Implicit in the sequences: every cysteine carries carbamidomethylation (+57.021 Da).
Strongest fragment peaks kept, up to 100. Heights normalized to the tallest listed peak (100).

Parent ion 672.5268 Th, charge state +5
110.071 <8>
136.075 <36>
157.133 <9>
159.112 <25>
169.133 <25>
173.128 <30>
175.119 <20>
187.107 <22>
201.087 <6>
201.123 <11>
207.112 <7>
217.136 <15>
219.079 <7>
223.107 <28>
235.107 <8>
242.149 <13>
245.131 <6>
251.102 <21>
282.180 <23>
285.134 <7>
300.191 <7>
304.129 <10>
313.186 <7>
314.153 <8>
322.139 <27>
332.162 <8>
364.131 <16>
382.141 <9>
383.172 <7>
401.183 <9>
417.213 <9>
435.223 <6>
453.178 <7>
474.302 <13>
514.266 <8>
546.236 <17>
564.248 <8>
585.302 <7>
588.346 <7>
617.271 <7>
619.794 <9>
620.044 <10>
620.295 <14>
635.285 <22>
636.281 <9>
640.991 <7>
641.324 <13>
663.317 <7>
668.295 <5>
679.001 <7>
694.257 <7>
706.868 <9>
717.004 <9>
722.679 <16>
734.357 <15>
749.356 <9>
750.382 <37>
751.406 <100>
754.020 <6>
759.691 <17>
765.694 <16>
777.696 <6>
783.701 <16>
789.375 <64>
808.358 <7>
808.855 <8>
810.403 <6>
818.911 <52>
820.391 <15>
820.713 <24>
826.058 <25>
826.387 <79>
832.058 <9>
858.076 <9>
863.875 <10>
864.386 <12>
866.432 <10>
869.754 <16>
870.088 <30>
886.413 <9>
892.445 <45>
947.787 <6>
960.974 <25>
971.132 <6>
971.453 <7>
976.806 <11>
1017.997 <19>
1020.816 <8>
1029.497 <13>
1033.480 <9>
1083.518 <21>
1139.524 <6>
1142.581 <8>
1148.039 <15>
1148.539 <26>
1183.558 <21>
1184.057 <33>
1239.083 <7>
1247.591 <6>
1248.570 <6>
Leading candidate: VSIMSYALQAEMNHFHSNRIYDYNSVIR (high, 99%)
Mods: none
Precursor mass error: -1.4 ppm
Intensity explained: 70%
Bonds covered: 22 of 27
Species: Homo sapiens
Interpreted peaks: Imm-H at 110.071, Imm-Y at 136.075, a2 at 159.112, internal SI-CO at 173.128, y1 at 175.119, b2 at 187.107, internal AE at 201.087, internal SI at 201.123, internal YA-CO at 207.112, internal IM-CO at 217.136, internal MS at 219.079, internal SY-CO at 223.107, internal YA at 235.107, internal LQ at 242.149, internal IM at 245.131, internal SY at 251.102, b3-H2O at 282.180, internal HF at 285.134, b3 at 300.191, internal SYA-H2O at 304.129, internal ALQ at 313.186, internal SIM-H2O at 314.153, internal SYA at 322.139, internal SIM at 332.162, internal MSY-H2O at 364.131, internal MSY at 382.141, internal SYAL at 435.223, internal MSYA at 453.178, y4 at 474.302, y5 at 588.346, y15³⁺ at 640.991, y15³⁺ isotope at 641.324, b6-H2O at 663.317, y16³⁺ at 679.001, y11²⁺ at 706.868, y17³⁺ at 722.679, b7-H2O at 734.357, y12²⁺ at 750.382, y6 at 751.406, y18³⁺ at 765.694, y19³⁺ at 789.375, y13-NH3²⁺ at 810.403, y13²⁺ at 818.911, y20³⁺ at 832.058, y7 at 866.432, y21³⁺ at 869.754, y21³⁺ isotope at 870.088, y14²⁺ at 892.445, y23³⁺ at 947.787, y15²⁺ at 960.974, y24³⁺ at 976.806, y16²⁺ at 1017.997, y8 at 1029.497, y17²⁺ at 1083.518, y18-NH3²⁺ at 1139.524, y9 at 1142.581, y18²⁺ at 1148.039, y18²⁺ isotope at 1148.539, y19²⁺ at 1183.558, y19²⁺ isotope at 1184.057, y20-NH3²⁺ at 1239.083, y20²⁺ at 1247.591

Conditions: This one is from Homo sapiens. Proteolytic enzyme: trypsin. Which fragmentation method? HCD.